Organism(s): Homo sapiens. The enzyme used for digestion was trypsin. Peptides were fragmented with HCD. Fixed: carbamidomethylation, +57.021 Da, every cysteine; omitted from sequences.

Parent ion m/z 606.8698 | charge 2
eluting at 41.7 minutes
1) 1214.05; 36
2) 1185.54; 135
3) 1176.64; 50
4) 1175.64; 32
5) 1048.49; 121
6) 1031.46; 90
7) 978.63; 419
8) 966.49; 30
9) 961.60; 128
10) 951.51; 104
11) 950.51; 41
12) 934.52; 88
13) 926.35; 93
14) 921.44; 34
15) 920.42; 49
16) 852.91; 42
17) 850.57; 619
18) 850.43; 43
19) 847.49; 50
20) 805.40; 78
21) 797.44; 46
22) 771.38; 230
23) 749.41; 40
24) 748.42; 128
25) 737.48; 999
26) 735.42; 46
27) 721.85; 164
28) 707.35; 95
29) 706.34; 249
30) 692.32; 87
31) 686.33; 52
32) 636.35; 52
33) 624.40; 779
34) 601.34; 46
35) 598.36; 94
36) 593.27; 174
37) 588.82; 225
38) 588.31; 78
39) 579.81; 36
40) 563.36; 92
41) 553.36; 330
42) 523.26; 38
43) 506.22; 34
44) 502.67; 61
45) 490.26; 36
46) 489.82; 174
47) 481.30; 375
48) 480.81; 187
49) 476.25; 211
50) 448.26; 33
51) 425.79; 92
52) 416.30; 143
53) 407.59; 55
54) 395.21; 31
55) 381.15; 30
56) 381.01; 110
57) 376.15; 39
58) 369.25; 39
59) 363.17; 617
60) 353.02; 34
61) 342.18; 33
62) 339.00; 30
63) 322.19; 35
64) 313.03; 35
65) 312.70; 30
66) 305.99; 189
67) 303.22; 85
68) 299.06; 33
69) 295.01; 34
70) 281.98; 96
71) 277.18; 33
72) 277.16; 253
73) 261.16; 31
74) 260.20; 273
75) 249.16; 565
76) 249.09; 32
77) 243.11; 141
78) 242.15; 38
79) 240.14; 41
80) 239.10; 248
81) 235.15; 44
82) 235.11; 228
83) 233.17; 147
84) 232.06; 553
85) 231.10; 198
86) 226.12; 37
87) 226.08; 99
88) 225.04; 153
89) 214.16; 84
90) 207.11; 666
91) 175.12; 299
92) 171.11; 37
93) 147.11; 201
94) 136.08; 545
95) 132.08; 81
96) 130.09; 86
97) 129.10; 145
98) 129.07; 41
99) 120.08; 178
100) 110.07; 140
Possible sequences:
* SFQIIAHLKR - secure, 99%
Modified residues: none
Formula: C56H93N17O13
Monoisotopic mass: 1211.7139 Da
Precursor mass error: +9.2 ppm
Share of listed intensity explained: 47%
Bond coverage: 9 of 9
Observed mass: 1211.725 Da
Peak labels: y6 = 737.48 | y5 = 624.40 | a2 = 207.11 | y7 = 850.57 | b3 = 363.17 | y8 = 978.63 | y8-17^2+ = 481.30 | y4 = 553.36 | y1 = 175.12 | b2 = 235.11 | b4 = 476.25 | immonium F = 120.08 | y8^2+ = 489.82 | y3 = 416.30 | immonium H = 110.07 | y8-17 = 961.60 | parent-17^2+ = 598.36 | y9^2+ = 563.36 | y7^2+ = 425.79 | y2 = 303.22 | QI-28 internal = 214.16 | b7 = 797.44 | y6^2+ = 369.25 | QI internal = 242.15 | IAH internal = 322.19 | a4 = 448.26 | y5^2+ = 312.70